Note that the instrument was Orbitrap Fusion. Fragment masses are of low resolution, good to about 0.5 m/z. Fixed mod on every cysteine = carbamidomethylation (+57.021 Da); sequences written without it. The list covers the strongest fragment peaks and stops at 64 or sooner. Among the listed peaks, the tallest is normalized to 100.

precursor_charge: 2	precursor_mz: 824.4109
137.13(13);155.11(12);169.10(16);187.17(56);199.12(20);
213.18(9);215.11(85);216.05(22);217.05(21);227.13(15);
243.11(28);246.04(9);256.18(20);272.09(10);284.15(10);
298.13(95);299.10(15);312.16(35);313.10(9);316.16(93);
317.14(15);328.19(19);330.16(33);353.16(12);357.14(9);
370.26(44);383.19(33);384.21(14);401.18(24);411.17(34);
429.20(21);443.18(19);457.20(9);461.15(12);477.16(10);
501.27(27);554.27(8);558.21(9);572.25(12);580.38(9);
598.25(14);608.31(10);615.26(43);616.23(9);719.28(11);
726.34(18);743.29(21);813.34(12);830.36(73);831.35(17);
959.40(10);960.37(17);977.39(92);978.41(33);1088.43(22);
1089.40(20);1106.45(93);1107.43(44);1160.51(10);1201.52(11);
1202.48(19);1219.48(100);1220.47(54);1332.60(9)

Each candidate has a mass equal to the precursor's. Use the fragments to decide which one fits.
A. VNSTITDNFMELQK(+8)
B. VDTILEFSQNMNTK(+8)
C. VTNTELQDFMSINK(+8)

Pick B, VDTILEFSQNMNTK(+8).

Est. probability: 99%
Peak labels:
ion	m/z
y1-H2O	137.13
y1	155.11
a2	187.17
b2	215.11
y2	256.18
b3-H2O	298.13
b3	316.16
y3-NH3	353.16
y3	370.26
a4	401.18
b4-H2O	411.17
b4	429.20
y4	501.27
y5-NH3	598.25
y5	615.26
y5 isotope	616.23
y6-NH3	726.34
y6	743.29
y7-NH3	813.34
y7	830.36
y7 isotope	831.35
y8-H2O	959.40
y8-NH3	960.37
y8	977.39
y8 isotope	978.41
y9-H2O	1088.43
y9	1106.45
y9 isotope	1107.43
y10-H2O	1201.52
y10-NH3	1202.48
y10	1219.48
y10 isotope	1220.47
y11	1332.60